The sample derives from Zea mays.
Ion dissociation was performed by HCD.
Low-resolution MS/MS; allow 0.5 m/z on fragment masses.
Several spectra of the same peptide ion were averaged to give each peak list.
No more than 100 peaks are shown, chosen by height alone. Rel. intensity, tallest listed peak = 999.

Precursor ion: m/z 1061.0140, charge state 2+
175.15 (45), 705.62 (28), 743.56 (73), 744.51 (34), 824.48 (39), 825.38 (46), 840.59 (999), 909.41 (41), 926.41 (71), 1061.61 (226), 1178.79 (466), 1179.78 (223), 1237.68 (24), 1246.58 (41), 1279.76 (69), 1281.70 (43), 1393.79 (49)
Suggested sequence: GPDDGDGNNTPQIPPIITGSR
ID confidence: 90%
Mods: none; Molecular formula: C88H141N27O34; Theoretical neutral mass: 2120.0134 Da; Matched intensity: 86%; Backbone bonds with an ion: 6 of 20
Peak annotations: 175.15 y1; 743.56 y7; 744.51 y7+i; 824.48 b9-18; 825.38 b9-17; 840.59 y8; 926.41 b10-17; 1178.79 y11; 1179.78 y11+i; 1279.76 y12; 1281.70 b13; 1393.79 y13